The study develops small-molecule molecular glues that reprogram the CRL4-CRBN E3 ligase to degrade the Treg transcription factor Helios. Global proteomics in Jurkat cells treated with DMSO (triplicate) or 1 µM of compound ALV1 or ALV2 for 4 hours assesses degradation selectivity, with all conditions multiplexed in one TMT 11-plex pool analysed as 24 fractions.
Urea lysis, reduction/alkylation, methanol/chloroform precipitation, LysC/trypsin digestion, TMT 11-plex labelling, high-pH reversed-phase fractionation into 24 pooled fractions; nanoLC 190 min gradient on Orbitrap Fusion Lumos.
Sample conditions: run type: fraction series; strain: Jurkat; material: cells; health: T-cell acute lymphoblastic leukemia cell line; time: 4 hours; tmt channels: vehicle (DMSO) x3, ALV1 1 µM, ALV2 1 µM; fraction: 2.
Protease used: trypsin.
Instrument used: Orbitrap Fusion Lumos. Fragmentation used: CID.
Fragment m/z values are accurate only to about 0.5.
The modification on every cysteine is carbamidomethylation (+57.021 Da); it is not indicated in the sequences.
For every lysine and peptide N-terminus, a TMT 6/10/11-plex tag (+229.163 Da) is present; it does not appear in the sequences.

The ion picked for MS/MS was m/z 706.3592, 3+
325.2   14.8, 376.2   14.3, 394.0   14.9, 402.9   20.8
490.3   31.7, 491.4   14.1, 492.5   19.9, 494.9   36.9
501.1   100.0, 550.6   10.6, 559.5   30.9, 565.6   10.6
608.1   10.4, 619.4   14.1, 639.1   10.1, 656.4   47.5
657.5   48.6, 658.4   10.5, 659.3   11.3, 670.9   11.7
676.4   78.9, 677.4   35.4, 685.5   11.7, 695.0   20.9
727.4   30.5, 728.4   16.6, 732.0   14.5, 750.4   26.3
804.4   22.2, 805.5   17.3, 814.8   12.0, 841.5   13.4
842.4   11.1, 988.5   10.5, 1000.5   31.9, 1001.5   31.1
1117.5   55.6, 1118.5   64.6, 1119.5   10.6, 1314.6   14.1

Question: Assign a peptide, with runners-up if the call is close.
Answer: DDPVANM[Oxidation]EPVQGENK
Certainty: 0.99
Other candidates: none

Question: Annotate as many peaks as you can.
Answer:
ion	m/z
y1	376.2
y2	490.3
y3	619.4
y4	676.4
y5	804.4
y5++	402.9
y7	1000.5
y7++	501.1
y8++	565.6
y9++	639.1
b4	656.4
b5	727.4
b6	841.5
b7	988.5
b7++	494.9
b8	1117.5
b8++	559.5
b9++	608.1
b10++	657.5
b13++	814.8
y4-NH3	659.3
y2 iso1	491.4
y4 iso1	677.4
b5 iso1	728.4

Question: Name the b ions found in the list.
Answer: b4, b5, b6, b7, b8, b9, b10 and b13.

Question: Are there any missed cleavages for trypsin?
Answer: None were missed.

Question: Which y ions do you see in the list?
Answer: y1, y2, y3, y4, y5, y7, y8 and y9.

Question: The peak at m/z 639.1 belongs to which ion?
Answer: m/z 639.1 corresponds to y9++, i.e. the last 9 residues (MEPVQGENK), charge 2+.